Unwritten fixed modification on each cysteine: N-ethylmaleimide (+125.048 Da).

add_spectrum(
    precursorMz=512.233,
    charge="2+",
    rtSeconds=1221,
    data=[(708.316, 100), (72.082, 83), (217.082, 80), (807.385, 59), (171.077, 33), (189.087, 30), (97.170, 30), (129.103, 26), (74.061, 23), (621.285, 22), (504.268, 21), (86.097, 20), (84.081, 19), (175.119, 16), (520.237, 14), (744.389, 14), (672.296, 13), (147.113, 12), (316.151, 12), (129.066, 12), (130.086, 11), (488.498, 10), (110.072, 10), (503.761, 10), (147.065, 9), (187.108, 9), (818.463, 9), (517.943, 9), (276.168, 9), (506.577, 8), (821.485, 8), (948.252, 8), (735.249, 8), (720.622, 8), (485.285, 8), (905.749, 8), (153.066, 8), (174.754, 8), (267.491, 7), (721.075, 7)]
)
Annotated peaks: 175.119 y1 | 276.168 y2 | 520.237 y4 | 621.285 y5 | 708.316 y6 | 807.385 y7 | 217.082 b2 | 316.151 b3 | 74.061 a1 | 189.087 a2 | 187.108 int. VS | 72.082 imm V
Likeliest peptide: TDVSTDETR
Confidence in the match: very high, 99%
Not ruled out: none found
PTMs: none; Bonds covered: 6 of 8; Stretches of unproven order: T1-D2, D6-E7

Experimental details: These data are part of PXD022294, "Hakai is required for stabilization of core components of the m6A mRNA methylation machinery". The sample was prepared from Drosophila melanogaster. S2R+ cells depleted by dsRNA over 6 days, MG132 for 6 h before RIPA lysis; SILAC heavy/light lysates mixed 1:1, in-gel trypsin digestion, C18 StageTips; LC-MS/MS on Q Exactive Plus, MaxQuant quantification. Experimental condition: strain: S2R+; material: cells; genotype: control knockdown (lacZ dsRNA). enzyme=trypsin. The instrument in this experiment was Q Exactive Plus; ions were fragmented by HCD.